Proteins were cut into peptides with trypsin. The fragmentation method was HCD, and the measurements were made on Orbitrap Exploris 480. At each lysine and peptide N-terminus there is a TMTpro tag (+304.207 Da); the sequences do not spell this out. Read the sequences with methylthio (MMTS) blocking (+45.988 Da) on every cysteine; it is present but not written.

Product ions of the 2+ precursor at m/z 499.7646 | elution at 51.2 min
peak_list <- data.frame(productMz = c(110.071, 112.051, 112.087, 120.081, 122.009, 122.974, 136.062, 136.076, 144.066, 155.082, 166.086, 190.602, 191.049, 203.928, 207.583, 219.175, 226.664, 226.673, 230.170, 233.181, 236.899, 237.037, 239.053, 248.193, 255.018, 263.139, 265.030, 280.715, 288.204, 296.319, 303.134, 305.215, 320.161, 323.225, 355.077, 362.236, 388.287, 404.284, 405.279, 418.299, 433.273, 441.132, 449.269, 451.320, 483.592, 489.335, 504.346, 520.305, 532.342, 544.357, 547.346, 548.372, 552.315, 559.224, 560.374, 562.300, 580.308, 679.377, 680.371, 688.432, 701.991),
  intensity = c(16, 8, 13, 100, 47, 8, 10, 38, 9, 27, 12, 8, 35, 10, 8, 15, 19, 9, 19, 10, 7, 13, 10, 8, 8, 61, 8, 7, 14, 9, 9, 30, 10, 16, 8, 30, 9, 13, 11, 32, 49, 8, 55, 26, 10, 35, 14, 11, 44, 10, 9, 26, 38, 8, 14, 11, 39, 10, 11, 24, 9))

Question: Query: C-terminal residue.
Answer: F, phenylalanine.

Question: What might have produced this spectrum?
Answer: GSMVGPF
Assignment confidence: 0.98

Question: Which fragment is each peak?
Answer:
ion	m/z
imm F	120.081
y1+	166.086
y2+	263.139
whole tag	305.215
y3+	320.161
b1+	362.236
b2+	449.269
a3+	552.315
b3-H2O+	562.300
b3+	580.308
b4+	679.377

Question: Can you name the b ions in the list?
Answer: b1, b2, b3 and b4.

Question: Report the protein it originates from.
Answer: Peptidyl-prolyl cis-trans isomerase NIMA-interacting 4 (PIN4, Q9Y237), residues 88 to 94.